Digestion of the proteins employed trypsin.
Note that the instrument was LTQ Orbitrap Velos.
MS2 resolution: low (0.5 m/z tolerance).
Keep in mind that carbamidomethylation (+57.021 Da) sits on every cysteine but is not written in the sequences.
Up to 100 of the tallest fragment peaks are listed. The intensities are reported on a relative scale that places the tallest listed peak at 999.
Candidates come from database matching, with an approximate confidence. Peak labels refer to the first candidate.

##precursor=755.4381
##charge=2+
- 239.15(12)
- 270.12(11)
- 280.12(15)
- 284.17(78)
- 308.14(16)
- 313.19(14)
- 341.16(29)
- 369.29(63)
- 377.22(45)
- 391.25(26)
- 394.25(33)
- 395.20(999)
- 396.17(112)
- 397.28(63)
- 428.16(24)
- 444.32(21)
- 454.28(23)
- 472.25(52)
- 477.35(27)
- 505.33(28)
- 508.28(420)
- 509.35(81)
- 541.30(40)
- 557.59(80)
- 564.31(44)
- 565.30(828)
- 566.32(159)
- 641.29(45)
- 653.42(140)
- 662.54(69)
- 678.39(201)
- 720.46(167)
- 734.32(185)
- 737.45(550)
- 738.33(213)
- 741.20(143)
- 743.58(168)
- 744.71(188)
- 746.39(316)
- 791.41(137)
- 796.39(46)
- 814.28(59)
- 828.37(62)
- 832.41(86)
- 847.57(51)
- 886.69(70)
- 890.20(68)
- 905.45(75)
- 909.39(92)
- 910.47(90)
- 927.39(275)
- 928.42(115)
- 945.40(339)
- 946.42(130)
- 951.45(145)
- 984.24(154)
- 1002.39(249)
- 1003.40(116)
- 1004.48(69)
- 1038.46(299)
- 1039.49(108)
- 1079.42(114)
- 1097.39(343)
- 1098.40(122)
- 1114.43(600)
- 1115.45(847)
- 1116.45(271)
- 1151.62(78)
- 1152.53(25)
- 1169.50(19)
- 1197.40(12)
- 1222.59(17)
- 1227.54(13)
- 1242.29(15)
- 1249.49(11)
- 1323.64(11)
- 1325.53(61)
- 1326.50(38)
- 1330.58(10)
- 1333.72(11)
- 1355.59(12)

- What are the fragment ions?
  y(3) +PLR(+10.01) = 395.20; y(4) +L = 508.28; y(5) +G = 565.30; y(6) +L = 678.39; y(7) +L = 791.41; y(8) +C = 951.45; y(9) +S = 1038.46; y(10) +L = 1151.62; b(5) = 472.25; b(8) +SCL = 832.41; b(9) +L = 945.40; b(10) +G = 1002.39; b(11) +L = 1115.45; b(13) +PL = 1325.53; y(2)-H2O = 280.12; y(3)-H2O = 377.22; y(12)-H2O++ = 653.42; b(4)-H2O = 341.16; b(5)-H2O = 454.28; b(6)-H2O = 541.30; b(8)-H2O = 814.28; b(9)-H2O = 927.39; a(5) = 444.32; parent-H2O++ = 746.39; y(4) isotope = 509.35; y(5) isotope = 566.32; b(9)-H2O isotope = 928.42; b(9) isotope = 946.42; b(10) isotope = 1003.40; y(9) isotope = 1039.49; b(11) isotope = 1116.45; y(10) isotope = 1152.53; b(13) isotope = 1326.50

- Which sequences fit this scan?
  {"VSTALSCLLGLPLR(+10.01)": "99%"}

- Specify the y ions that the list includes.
  y3, y4, y5, y6, y7, y8, y9 and y10.

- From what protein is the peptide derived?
  RNA 3'-terminal phosphate cyclase (RTCA, O00442), residues 22 to 35.